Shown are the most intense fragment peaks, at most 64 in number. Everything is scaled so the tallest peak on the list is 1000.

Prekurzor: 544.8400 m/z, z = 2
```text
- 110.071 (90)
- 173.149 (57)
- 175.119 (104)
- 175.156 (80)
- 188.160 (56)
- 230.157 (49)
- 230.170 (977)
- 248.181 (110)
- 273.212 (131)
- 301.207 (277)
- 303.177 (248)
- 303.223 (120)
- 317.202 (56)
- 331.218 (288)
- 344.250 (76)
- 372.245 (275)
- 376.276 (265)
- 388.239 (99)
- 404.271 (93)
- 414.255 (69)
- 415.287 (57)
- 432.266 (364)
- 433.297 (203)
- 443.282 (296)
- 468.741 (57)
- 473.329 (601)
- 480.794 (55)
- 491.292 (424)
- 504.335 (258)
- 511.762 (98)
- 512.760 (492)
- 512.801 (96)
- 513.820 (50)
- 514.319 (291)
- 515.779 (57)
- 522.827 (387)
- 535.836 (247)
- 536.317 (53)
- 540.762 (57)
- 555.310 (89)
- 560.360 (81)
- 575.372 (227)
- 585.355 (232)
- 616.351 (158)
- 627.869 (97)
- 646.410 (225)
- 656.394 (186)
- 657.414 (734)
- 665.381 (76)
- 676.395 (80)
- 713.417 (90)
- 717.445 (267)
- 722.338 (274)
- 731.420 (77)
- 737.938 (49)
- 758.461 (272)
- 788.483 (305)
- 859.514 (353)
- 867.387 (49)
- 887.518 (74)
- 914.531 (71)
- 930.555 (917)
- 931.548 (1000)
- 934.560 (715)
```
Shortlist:
1) [TMT6plex]-AAAAAAGK[TMT6plex] (prob. 90%)
Formula: C42[13C]8H87N11[15N]2O13
Monoisotopic mass: 1087.6755 Da
Mass error: -9.3 ppm
Backbone bonds with an ion: 7 of 7
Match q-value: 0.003
Precursor neutral mass: 1087.665 Da
Peptide ends: one end was not made by the enzyme
Identified fragments:
230.170 tag ion
273.212 a1
301.207 b1
344.250 a2
372.245 b2
376.276 y1
415.287 a3
433.297 y2
443.282 b3
504.335 y3
514.319 b4
535.836 prec-H2O²⁺
575.372 y4
585.355 b5
646.410 y5
656.394 b6
713.417 b7
717.445 y6
788.483 y7

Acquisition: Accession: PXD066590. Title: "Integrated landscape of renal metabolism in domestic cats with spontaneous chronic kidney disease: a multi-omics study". The material is from Felis catus. Protease: trypsin. The spectra were recorded on Orbitrap Fusion Lumos.